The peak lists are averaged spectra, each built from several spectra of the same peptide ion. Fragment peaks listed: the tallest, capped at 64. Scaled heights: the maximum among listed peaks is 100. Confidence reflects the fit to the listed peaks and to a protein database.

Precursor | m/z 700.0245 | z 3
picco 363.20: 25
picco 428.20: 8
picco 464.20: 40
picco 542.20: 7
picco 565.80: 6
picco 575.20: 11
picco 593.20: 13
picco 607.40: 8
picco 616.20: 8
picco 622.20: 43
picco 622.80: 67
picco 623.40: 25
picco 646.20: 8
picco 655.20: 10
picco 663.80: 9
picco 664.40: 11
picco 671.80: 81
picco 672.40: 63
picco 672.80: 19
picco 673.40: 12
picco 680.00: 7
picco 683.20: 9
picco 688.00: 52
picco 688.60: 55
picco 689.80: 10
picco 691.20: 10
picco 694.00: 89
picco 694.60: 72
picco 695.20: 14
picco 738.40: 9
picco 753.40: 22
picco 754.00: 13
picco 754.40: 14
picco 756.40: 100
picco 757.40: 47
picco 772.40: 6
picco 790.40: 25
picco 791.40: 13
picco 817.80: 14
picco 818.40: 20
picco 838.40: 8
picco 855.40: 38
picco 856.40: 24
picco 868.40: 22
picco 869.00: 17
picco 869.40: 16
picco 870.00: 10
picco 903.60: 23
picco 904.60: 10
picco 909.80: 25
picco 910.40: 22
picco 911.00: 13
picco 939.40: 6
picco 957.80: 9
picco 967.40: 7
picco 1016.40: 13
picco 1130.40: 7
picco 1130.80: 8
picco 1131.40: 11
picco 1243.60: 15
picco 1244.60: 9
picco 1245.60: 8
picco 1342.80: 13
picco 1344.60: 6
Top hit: LADEDFVILNLVYETTDK
Est. probability: 99%
Modified residues: none
Molecular formula: C95H148N20O33
Calculated mass: 2097.0518 Da
Bonds covered: 11 of 17
From protein: Anterior gradient protein 2 homolog (agr2, Q5RZ65)
Taxon: Danio rerio
Residues the ladder does not order: L1-A2, D3-F6, T16-K18
Labelled peaks:
picco 363.20: 25 [y(3)]
picco 428.20: 8 [y(7)^2]
picco 464.20: 40 [y(4)]
picco 542.20: 7 [y(9)^2]
picco 565.80: 6 [b(10)^2]
picco 575.20: 11 [n/a]
picco 593.20: 13 [y(5)]
picco 607.40: 8 [n/a]
picco 616.20: 8 [n/a]
picco 622.20: 43 [n/a]
picco 622.80: 67 [b(11)^2]
picco 623.40: 25 [n/a]
picco 646.20: 8 [n/a]
picco 655.20: 10 [y(11)^2]
picco 663.80: 9 [n/a]
picco 664.40: 11 [n/a]
picco 671.80: 81 [b(12)^2]
picco 672.40: 63 [n/a]
picco 672.80: 19 [n/a]
picco 673.40: 12 [n/a]
picco 680.00: 7 [n/a]
picco 683.20: 9 [n/a]
picco 688.00: 52 [n/a]
picco 688.60: 55 [n/a]
picco 689.80: 10 [n/a]
picco 691.20: 10 [b(6)]
picco 694.00: 89 [precursor-H2O^3]
picco 694.60: 72 [n/a]
picco 695.20: 14 [n/a]
picco 738.40: 9 [y(6)-H2O]
picco 753.40: 22 [b(13)^2]
picco 754.00: 13 [n/a]
picco 754.40: 14 [n/a]
picco 756.40: 100 [y(6)]
picco 757.40: 47 [y(6)+i]
picco 772.40: 6 [b(7)-H2O]
picco 790.40: 25 [b(7)]
picco 791.40: 13 [b(7)+i]
picco 817.80: 14 [n/a]
picco 818.40: 20 [b(14)^2]
picco 838.40: 8 [y(7)-NH3]
picco 855.40: 38 [y(7)]
picco 856.40: 24 [y(7)+i]
picco 868.40: 22 [b(15)^2]
picco 869.00: 17 [n/a]
picco 869.40: 16 [n/a]
picco 870.00: 10 [n/a]
picco 903.60: 23 [b(8)]
picco 904.60: 10 [b(8)+i]
picco 909.80: 25 [n/a]
picco 910.40: 22 [n/a]
picco 911.00: 13 [n/a]
picco 939.40: 6 [n/a]
picco 957.80: 9 [y(16)^2]
picco 967.40: 7 [b(17)-H2O^2]
picco 1016.40: 13 [n/a]
picco 1130.40: 7 [n/a]
picco 1130.80: 8 [n/a]
picco 1131.40: 11 [n/a]
picco 1243.60: 15 [b(11)]
picco 1244.60: 9 [b(11)+i]
picco 1245.60: 8 [n/a]
picco 1342.80: 13 [b(12)]
picco 1344.60: 6 [n/a]

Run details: Source species: Danio rerio. Peptide fragmentation: CID. Fragment m/z values are accurate only to about 0.5.